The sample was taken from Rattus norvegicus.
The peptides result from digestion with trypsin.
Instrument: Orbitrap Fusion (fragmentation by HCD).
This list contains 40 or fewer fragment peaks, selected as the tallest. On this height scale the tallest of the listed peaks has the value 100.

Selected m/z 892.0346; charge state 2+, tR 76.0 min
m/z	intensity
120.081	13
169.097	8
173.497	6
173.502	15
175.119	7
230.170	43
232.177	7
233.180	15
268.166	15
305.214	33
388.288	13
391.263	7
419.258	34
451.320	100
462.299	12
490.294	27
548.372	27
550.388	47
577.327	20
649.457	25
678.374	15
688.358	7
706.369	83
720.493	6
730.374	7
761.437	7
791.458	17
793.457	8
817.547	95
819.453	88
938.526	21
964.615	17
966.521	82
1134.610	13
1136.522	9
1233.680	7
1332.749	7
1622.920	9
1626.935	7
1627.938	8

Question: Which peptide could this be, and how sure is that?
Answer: [+304.2071]-NASELFPAVVK[+304.2071] (prob. 99%)

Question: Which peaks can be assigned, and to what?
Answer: {"F immonium": 120.081, "internal-PA": 169.097, "internal-PAV": 268.166, "cleaved tag": 305.214, "a1": 391.263, "b1": 419.258, "y1": 451.320, "a2": 462.299, "b2": 490.294, "y2": 550.388, "b3": 577.327, "y3": 649.457, "a4": 678.374, "b4-H2O": 688.358, "b4": 706.369, "y4": 720.493, "a5": 791.458, "y5": 817.547, "b5": 819.453, "a6": 938.526, "y6": 964.615, "b6": 966.521, "b8": 1134.610, "b9": 1233.680, "b10": 1332.749}

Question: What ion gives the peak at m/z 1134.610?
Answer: The ion b8 accounts for m/z 1134.610: the first 8 residues (NASELFPA), charge 1+.

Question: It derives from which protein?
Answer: AP-3 complex subunit beta (Ap3b1, A0ABK0LIE5), residues 75 to 85.

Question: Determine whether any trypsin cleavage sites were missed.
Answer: It has none.

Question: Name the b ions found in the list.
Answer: b1, b2, b3, b4, b5, b6, b8, b9 and b10.